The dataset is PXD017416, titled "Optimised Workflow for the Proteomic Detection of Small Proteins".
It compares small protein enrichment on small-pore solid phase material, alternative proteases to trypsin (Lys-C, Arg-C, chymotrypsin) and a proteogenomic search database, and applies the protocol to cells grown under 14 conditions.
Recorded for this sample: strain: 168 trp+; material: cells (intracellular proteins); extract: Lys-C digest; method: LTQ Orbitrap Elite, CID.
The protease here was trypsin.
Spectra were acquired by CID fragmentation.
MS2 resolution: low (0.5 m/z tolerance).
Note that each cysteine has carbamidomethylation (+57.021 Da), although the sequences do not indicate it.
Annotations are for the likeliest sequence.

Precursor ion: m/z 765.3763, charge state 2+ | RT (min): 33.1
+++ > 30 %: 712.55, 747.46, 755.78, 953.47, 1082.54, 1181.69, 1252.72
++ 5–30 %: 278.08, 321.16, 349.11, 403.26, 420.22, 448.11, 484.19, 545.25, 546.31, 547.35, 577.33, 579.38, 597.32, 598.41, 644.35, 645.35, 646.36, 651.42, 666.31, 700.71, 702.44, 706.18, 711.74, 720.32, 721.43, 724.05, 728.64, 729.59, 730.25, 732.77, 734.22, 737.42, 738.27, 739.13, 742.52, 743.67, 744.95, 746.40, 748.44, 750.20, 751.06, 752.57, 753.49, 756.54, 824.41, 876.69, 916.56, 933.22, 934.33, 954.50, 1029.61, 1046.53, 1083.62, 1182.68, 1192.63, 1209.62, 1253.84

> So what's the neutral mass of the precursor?
First m/z − 1.00728, then × 2: 1528.738 Da.

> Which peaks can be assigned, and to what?
484.19: y4; 597.32: y5 +L; 824.41: y7 +NI; 953.47: y8 +E; 1082.54: y9 +E; 1181.69: y10 +V; 1252.72: y11 +A; 278.08: b2 +YN; 349.11: b3 +A; 448.11: b4 +V; 577.33: b5 +E; 706.18: b6 +E; 1046.53: b9 +NIL; 1209.62: b10 +Y; 579.38: y5-H2O; 1192.63: b10-NH3; 420.22: a4; 321.16: y3 or a3; 598.41: y5 iso1; 954.50: y8 iso1; 1083.62: y9 iso1; 1182.68: y10 iso1; 1253.84: y11 iso1

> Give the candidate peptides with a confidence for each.
YNAVEENILYSSK
Confidence in the match: very high, 99%

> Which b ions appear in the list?
b2, b3, b4, b5, b6, b9 and b10.

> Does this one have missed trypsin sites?
None were missed.

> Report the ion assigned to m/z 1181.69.
The ion at m/z 1181.69 is y10, corresponding to the last 10 residues (VEENILYSSK), charge 1+.

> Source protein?
Uncharacterized protein YydC (yydC, Q45599), residues 60 to 72; the same sequence is also encoded elsewhere (other genes: 1).